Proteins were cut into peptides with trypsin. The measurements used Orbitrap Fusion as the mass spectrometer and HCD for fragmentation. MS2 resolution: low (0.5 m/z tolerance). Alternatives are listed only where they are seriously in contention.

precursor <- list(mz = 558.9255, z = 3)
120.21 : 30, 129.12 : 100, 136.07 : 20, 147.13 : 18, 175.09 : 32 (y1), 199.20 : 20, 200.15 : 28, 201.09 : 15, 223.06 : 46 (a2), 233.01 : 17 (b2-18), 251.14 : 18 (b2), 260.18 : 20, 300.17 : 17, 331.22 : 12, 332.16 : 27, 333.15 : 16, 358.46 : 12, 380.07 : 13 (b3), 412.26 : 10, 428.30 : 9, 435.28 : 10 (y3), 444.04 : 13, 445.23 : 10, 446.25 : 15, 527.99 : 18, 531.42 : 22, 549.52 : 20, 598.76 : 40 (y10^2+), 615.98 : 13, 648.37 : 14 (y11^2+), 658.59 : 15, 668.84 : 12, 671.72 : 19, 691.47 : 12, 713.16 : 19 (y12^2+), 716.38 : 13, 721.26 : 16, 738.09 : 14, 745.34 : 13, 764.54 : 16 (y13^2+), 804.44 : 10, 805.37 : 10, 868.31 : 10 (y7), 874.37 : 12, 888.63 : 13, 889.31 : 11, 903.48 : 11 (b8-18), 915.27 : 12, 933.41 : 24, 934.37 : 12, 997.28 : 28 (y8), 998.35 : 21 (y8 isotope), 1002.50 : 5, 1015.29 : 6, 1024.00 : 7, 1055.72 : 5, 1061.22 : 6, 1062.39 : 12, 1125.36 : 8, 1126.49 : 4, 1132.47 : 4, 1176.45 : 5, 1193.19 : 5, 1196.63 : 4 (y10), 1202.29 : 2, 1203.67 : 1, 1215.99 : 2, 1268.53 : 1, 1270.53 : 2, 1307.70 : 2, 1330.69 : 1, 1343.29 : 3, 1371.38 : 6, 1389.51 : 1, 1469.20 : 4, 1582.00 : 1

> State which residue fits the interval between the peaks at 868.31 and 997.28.
Delta = 128.97; match: glutamate (E) (residue mass 129.04).

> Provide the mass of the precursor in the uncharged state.
With 1.00728 as the proton mass, (m/z − 1.00728) × 3 = 1673.755 Da.

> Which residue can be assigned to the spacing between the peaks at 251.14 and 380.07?
The separation is 128.93, consistent with glutamate (E) at residue mass 129.04.

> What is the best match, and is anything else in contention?
1) FCEVAKENGM[+15.9949]DIFR (prob. 99%)